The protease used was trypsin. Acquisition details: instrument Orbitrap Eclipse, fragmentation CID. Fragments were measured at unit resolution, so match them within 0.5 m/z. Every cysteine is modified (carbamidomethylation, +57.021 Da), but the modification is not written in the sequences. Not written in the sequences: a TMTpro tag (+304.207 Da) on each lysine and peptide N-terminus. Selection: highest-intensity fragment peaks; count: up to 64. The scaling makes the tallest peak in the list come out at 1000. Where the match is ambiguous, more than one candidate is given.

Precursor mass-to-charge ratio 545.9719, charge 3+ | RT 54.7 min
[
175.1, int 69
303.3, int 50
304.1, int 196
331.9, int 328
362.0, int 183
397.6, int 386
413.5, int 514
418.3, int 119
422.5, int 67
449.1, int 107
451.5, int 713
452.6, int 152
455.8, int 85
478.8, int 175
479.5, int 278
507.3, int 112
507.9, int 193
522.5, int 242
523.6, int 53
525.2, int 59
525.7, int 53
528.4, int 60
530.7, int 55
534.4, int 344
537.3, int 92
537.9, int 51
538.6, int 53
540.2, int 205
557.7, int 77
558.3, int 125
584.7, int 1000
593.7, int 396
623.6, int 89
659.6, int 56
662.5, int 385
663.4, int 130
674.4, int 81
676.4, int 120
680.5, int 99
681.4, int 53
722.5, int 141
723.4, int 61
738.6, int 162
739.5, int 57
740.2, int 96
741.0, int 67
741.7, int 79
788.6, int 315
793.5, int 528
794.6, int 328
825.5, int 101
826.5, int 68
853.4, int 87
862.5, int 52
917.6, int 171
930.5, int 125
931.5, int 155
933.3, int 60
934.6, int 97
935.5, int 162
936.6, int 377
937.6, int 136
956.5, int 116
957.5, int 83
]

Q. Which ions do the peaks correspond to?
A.
451.5 → y1 +K
522.5 → y2 +A
623.6 → y3 +T
680.5 → y4 +G
422.5 → y5^2 +Y
722.5 → b5
362.0 → b5^2
793.5 → b6 +A
397.6 → b6^2
956.5 → b7 +Y
478.8 → b7^2
507.3 → b8^2 +G
593.7 → b10^2 +TA
584.7 → b10-H2O^2
540.2 → p-H2O^3
452.6 → y1+i
523.6 → y2+i
681.4 → y4+i
723.4 → b5+i
794.6 → b6+i
957.5 → b7+i

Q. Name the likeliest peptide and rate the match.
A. SAMGAAYGTAK
Chance of being right: 99%
Not ruled out: none

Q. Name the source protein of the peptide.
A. V-type proton ATPase 16 kDa proteolipid subunit c (Atp6v0c, P63082), residues 26 to 36; it is shared, with other genes numbering 1.